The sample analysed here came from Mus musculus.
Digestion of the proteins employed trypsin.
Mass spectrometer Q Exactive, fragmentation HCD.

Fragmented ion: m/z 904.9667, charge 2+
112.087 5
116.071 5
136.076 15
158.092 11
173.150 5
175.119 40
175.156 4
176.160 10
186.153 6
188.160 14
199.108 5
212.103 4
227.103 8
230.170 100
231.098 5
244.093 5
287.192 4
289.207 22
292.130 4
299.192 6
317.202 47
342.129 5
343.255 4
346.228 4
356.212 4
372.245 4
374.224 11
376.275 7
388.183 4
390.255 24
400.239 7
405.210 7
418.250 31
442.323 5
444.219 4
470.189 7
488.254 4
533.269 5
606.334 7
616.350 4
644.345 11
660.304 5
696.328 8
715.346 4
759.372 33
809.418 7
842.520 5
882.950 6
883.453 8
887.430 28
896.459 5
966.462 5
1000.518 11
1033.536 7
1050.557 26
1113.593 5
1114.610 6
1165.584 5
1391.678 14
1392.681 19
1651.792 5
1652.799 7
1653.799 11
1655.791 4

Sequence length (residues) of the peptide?
13 residues in total.

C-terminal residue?
Arginine, R.

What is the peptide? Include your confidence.
[TMT6plex]-STPEDQILYQTER (almost certain, 99%)

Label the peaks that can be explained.
112.087 is immonium R-NH3 | 136.076 is immonium Y | 158.092 is y1-NH3 | 175.119 is y1 | 199.108 is internal TP | 227.103 is internal PE | 230.170 is tag ion | 231.098 is internal TE | 244.093 is internal DQ | 289.207 is a1 | 292.130 is internal YQ | 317.202 is b1 | 342.129 is internal PED | 388.183 is y3-NH3 | 390.255 is a2 | 400.239 is b2-H2O | 405.210 is y3 | 418.250 is b2 | 470.189 is internal PEDQ | 533.269 is y4 | 616.350 is a4 | 644.345 is b4 | 696.328 is y5 | 759.372 is b5 | 809.418 is y6 | 887.430 is b6 | 896.459 is precursor-NH3++ | 1000.518 is b7 | 1033.536 is y8-NH3 | 1050.557 is y8 | 1113.593 is b8 | 1165.584 is y9 | 1391.678 is y11 | 1392.681 is y11 isotope

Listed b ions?
b1, b2, b4, b5, b6, b7 and b8.

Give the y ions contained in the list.
y1, y3, y4, y5, y6, y8, y9 and y11.